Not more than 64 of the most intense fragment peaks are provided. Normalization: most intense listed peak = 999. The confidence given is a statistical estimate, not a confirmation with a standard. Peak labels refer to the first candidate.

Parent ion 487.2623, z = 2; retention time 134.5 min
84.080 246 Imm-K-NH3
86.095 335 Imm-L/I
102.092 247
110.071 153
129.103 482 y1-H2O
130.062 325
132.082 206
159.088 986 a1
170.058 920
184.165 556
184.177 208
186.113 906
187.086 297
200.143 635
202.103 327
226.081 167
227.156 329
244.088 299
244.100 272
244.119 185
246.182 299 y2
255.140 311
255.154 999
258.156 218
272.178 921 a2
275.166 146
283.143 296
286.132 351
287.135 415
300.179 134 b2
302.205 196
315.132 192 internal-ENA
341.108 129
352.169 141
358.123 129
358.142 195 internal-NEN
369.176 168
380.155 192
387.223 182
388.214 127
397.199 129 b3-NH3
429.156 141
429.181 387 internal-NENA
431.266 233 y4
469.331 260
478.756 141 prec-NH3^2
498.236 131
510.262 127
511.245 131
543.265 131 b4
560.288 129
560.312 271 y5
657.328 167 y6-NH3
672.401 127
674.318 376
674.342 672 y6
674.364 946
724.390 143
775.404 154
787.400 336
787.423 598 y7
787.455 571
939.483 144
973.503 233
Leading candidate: WLNENAVK - confident
Mods: none
Elemental formula: C44H68N12O13
Monoisotopic mass: 972.5029 Da
Matched intensity: 32%
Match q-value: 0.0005
From protein: Adenosylhomocysteinase A (ahcy-a, P51893)
Observed mass: 972.510 Da
Order not fixed by the main ion series: N5-A6, V7-K8

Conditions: Organism(s): Xenopus laevis. Digest: trypsin.